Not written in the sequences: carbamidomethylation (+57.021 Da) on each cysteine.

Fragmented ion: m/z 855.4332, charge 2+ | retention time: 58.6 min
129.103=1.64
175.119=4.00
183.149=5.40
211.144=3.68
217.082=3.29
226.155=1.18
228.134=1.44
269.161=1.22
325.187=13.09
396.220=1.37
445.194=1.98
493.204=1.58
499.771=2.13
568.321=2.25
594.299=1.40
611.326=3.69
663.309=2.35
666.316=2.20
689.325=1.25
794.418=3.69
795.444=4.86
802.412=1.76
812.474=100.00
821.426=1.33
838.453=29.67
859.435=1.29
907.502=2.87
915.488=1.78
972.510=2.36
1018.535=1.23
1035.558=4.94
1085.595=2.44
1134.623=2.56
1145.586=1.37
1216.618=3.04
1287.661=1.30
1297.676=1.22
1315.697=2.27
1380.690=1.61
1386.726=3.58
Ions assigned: 175.119 is y1, 666.316 is y5, 794.418 is y6, 907.502 is y7, 1035.558 is y8, 1134.623 is y9, 1380.690 is y11, 217.082 is b2, 445.194 is b4, 1018.535 is y8-NH3
Possible peptides:
#1 SEIDMVQIKSEFQR: fairly high
Calculated mass: 1708.8454 Da
Matched intensity: 12%
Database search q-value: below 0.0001
Species: Dreissena polymorpha
Order taken from the database: S1-E2, S10-Q13

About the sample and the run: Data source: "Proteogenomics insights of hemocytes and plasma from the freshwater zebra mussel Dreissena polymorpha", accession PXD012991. The sample is from Dreissena polymorpha. The peptides result from digestion with trypsin. MS used: Q Exactive.